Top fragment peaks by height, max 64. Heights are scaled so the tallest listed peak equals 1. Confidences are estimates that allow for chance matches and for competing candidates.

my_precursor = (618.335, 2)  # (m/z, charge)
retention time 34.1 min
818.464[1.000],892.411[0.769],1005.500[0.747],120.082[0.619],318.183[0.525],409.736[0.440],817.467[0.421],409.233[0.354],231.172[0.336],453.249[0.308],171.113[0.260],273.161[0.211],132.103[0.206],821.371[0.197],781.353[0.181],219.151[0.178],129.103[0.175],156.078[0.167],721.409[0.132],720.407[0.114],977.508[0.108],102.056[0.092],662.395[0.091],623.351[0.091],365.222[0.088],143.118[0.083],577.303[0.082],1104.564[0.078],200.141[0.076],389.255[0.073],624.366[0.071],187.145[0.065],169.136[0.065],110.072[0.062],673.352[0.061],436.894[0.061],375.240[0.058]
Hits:
* KGDYIDEAIVL (near certain)
PTMs: none
Molecular formula: C56H90N12O19
Intensity explained: 29%
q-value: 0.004
Observed mass: 1234.655 Da
Specificity: one end was not made by the enzyme
Labelled peaks:
imm E	102.056
y1	132.103
y2	231.172
b5	577.303
b7	821.371
b8	892.411
b9	1005.500
b10	1104.564

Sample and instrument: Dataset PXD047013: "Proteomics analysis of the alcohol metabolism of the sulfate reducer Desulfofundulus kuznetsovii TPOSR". Source species: Desulfofundulus sp. TPOSR. Recorded for this sample: strain: TPOSR (DSM 110707); genome: GCF_011393055.1; material: cells; treatment: methanol (20 mM) as electron donor; time: mid-exponential phase. Proteins were proteolysed with trypsin. Run on Orbitrap Exploris 480, fragmented with HCD.